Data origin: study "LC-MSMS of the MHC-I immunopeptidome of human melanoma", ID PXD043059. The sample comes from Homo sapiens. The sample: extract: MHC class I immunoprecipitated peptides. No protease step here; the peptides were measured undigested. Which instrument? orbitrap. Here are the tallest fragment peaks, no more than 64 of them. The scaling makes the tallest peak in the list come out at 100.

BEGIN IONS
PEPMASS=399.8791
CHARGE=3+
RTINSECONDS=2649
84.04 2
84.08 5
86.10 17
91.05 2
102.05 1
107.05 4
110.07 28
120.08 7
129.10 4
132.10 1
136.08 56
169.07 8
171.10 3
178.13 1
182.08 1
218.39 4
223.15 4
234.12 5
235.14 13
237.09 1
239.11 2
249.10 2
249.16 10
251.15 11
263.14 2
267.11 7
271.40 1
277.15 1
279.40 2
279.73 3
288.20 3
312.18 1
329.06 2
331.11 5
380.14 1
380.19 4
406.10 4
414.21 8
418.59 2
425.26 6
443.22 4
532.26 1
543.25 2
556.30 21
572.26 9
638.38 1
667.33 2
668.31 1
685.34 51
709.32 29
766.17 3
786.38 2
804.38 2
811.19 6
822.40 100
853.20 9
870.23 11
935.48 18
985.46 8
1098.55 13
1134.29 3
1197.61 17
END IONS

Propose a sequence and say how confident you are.
VYLHEMHRI
Conf.: 0.99
Close rivals: nothing close

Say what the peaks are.
| m/z | ion |
|---|---|
| 84.04 | imm(E-H2O) |
| 86.10 | imm(L/I) |
| 102.05 | imm(E) |
| 110.07 | imm(H) |
| 132.10 | y_1 |
| 136.08 | imm(Y) |
| 223.15 | LH-CO internal |
| 235.14 | a_2 |
| 239.11 | HE-CO internal |
| 249.10 | HE-H2O internal |
| 249.16 | YL-CO internal |
| 251.15 | LH internal |
| 263.14 | b_2 |
| 267.11 | HE internal |
| 277.15 | YL internal |
| 288.20 | y_2 |
| 380.19 | LHE internal |
| 414.21 | YLH internal |
| 425.26 | y_3 |
| 543.25 | YLHE internal |
| 556.30 | y_4 |
| 667.33 | y_5-H2O |
| 668.31 | y_5-NH3 |
| 685.34 | y_5 |
| 804.38 | y_6-H2O |
| 822.40 | y_6 |
| 935.48 | y_7 |
| 1098.55 | y_8 |
| 1197.61 | p |

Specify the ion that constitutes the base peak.
Peak m/z 822.40 -> y_6: the last 6 residues (HEMHRI), charge 1+.

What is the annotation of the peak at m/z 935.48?
What appears at m/z 935.48 is y_7, namely the last 7 residues (LHEMHRI), charge 1+.

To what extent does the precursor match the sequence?
The m/z calculates to 399.8781, so the error is +2.5 ppm.

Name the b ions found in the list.
b2.